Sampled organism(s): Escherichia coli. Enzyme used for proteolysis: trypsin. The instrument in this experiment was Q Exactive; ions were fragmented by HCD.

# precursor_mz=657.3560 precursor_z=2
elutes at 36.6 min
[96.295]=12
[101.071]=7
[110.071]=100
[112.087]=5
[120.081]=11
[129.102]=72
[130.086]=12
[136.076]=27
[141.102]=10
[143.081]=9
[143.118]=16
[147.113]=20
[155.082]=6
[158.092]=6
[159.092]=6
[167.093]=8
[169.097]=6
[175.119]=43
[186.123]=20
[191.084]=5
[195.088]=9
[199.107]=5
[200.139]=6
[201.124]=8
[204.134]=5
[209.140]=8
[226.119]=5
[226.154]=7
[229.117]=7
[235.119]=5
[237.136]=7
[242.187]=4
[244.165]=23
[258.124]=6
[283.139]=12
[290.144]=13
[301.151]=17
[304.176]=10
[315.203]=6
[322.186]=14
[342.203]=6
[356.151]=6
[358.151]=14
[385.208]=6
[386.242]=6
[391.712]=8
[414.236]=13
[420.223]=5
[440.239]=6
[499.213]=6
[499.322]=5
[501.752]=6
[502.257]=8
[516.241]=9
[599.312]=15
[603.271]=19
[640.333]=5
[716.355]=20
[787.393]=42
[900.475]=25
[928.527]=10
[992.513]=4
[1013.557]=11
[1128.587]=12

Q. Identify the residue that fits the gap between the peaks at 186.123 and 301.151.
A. Gap of 115.028 observed, consistent with residue mass 115.027 for aspartate (D).

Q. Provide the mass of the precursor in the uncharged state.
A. The value is 1312.697 Da, the product of (m/z − 1.00728) and 2.

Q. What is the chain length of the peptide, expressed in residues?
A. 12 residues long.

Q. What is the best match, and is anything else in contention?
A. GKDLLALSPEDR
Chance of being right: 99%

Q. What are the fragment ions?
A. 112.087 imm(R-NH3), 158.092 y1-NH3, 169.097 b2-NH3, 175.119 y1, 186.123 b2, 283.139 b3-H2O, 290.144 y2, 301.151 b3, 342.203 internal DLL, 386.242 a4, 414.236 b4, 499.213 y4-NH3, 516.241 y4, 603.271 y5, 716.355 y6, 787.393 y7, 900.475 y8, 1013.557 y9, 1128.587 y10

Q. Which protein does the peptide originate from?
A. Probable ATP-dependent transporter SufC (sufC, P77499), residues 64 to 75.

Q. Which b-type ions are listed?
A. b2, b3 and b4.